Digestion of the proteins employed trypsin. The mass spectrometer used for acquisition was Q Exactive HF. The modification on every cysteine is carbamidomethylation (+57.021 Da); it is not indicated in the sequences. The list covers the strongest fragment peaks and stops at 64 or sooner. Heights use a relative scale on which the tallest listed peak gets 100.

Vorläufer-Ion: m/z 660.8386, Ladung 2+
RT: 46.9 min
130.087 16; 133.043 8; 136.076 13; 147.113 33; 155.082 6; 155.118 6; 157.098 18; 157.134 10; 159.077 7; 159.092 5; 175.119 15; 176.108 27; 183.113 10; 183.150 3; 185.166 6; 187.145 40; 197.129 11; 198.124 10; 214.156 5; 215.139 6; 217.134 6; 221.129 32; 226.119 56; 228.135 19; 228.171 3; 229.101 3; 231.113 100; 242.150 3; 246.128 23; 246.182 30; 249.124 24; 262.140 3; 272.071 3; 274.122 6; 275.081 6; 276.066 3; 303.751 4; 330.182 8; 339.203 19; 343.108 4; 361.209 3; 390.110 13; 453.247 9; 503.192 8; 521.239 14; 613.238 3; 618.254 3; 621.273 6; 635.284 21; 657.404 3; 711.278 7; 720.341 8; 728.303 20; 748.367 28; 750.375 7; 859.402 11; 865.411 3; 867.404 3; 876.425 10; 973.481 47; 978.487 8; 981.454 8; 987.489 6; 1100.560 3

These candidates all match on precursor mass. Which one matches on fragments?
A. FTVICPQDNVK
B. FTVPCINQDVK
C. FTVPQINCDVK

Answer: C
Matched b and y ions stand at 4 for A, 6 for B and 9 for C.

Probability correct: 0.99
Matched peaks:
130.087  y1-NH3
133.043  immonium C(cam)
147.113  y1
197.129  int(VP)
198.124  int(PQ-CO)
214.156  int(QI-CO)
221.129  a2
226.119  int(PQ)
228.135  int(IN)
228.171  y2-H2O
231.113  b2-H2O
242.150  int(QI)
246.182  y2
249.124  b2
275.081  int(NC)
276.066  int(CD)
330.182  b3-H2O
339.203  int(PQI)
361.209  y3
390.110  int(NCD)
453.247  int(PQIN)
503.192  int(INCD)
521.239  y4
618.254  y5-NH3
635.284  y5
728.303  int(PQINCD)
748.367  y6
859.402  y7-NH3
876.425  y7
973.481  y8